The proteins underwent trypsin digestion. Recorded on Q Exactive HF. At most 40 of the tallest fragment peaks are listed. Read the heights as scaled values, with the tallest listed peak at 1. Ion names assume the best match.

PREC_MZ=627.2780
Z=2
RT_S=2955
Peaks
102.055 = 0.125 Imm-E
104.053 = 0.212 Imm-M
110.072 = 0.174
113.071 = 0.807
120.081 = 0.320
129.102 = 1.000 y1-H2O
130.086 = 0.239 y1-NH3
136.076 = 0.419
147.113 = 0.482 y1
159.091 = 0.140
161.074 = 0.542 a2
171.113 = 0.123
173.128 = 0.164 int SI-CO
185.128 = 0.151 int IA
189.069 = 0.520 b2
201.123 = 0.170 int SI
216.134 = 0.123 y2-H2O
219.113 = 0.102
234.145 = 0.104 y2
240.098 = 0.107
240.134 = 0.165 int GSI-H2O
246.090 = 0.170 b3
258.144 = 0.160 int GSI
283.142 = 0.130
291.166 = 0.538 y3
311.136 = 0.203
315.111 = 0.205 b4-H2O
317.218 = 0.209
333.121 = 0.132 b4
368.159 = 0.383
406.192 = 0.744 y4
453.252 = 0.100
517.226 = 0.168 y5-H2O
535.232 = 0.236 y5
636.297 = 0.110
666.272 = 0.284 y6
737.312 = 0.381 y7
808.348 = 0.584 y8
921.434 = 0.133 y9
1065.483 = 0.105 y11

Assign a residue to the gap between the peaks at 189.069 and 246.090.
They sit 57.021 apart, and that matches glycine (G) (residue mass 57.021).

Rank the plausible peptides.
1) GMGSIAAMEN[Deamidated]GSK | 99%